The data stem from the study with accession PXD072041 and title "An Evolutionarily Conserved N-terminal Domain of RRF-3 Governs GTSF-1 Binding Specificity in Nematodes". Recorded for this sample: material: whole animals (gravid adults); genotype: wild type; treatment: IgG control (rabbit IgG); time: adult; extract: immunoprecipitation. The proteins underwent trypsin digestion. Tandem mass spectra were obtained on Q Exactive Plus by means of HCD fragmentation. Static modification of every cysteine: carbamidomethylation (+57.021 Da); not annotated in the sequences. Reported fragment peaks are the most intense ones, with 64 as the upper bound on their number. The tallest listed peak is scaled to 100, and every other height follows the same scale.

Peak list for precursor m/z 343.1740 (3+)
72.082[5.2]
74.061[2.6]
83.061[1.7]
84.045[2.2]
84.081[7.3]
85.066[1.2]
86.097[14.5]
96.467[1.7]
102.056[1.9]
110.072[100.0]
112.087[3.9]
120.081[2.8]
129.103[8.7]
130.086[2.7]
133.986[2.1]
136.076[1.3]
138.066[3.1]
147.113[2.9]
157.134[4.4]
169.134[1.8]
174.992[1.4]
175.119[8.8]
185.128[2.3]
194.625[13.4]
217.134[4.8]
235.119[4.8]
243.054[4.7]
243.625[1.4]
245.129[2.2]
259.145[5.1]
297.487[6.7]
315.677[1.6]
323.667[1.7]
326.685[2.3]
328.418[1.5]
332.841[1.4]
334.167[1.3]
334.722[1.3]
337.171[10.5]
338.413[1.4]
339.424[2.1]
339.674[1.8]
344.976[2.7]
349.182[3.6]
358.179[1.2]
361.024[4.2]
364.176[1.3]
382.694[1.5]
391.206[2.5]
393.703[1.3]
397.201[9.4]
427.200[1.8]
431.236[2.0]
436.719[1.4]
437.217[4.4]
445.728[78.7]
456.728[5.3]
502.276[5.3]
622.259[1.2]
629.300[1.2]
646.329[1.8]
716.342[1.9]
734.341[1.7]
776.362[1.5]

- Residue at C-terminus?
  The residue is arginine (R).

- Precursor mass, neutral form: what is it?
  1026.500 Da, where the mass equals 3 times (m/z − 1.00728).

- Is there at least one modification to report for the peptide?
  No modification to report.

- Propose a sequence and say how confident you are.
  HPFEEGRR (prob. 0.99)

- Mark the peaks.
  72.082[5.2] [n/a]
74.061[2.6] [n/a]
83.061[1.7] [n/a]
84.045[2.2] [E-H2O immonium]
84.081[7.3] [n/a]
85.066[1.2] [n/a]
86.097[14.5] [n/a]
96.467[1.7] [n/a]
102.056[1.9] [E immonium]
110.072[100.0] [H immonium]
112.087[3.9] [R-NH3 immonium]
120.081[2.8] [F immonium]
129.103[8.7] [n/a]
130.086[2.7] [n/a]
133.986[2.1] [n/a]
136.076[1.3] [n/a]
138.066[3.1] [n/a]
147.113[2.9] [n/a]
157.134[4.4] [n/a]
169.134[1.8] [n/a]
174.992[1.4] [n/a]
175.119[8.8] [y(1)]
185.128[2.3] [n/a]
194.625[13.4] [y(3)++]
217.134[4.8] [internal PF-CO]
235.119[4.8] [b(2)]
243.054[4.7] [n/a]
243.625[1.4] [n/a]
245.129[2.2] [internal PF]
259.145[5.1] [y(4)++]
297.487[6.7] [y(7)+++]
315.677[1.6] [n/a]
323.667[1.7] [y(5)++]
326.685[2.3] [n/a]
328.418[1.5] [n/a]
332.841[1.4] [n/a]
334.167[1.3] [n/a]
334.722[1.3] [n/a]
337.171[10.5] [p-H2O+++]
338.413[1.4] [n/a]
339.424[2.1] [n/a]
339.674[1.8] [n/a]
344.976[2.7] [n/a]
349.182[3.6] [n/a]
358.179[1.2] [n/a]
361.024[4.2] [n/a]
364.176[1.3] [b(3)-H2O]
382.694[1.5] [n/a]
391.206[2.5] [n/a]
393.703[1.3] [n/a]
397.201[9.4] [y(6)++]
427.200[1.8] [b(7)++]
431.236[2.0] [n/a]
436.719[1.4] [y(7)-H2O++]
437.217[4.4] [y(7)-NH3++]
445.728[78.7] [y(7)++]
456.728[5.3] [n/a]
502.276[5.3] [n/a]
622.259[1.2] [b(5)-H2O]
629.300[1.2] [y(5)-NH3]
646.329[1.8] [y(5)]
716.342[1.9] [n/a]
734.341[1.7] [n/a]
776.362[1.5] [y(6)-NH3]